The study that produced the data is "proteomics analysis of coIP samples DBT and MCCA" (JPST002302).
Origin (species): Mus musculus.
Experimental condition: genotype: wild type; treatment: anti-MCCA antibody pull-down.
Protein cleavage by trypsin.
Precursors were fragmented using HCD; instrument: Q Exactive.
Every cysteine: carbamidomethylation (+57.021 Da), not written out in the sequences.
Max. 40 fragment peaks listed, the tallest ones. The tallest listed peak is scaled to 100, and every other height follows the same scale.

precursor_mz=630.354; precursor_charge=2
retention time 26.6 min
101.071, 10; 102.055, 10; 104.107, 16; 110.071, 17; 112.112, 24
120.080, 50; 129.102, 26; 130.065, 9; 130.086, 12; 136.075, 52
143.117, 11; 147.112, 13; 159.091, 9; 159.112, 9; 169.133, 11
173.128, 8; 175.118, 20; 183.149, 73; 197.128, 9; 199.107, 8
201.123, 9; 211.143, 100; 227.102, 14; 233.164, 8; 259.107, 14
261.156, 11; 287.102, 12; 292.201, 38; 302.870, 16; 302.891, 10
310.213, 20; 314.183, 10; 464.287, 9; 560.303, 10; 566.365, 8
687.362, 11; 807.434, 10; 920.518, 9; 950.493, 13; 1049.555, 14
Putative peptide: [Delta:H(2)C(2)]-LAVATFAGIENK (confidence 35%)
Precursor neutral mass: 1258.693 Da
Fragment ions: b2 at 211.143, a2 at 183.149, F immonium at 120.080, b3-H2O at 292.201, y1-H2O at 129.102, a1 at 112.112, b3 at 310.213, y10 at 1049.555, y1 at 147.112, y9 at 950.493, y1-NH3 at 130.086, y2 at 261.156, E immonium at 102.055, y5 at 560.303, b5-H2O at 464.287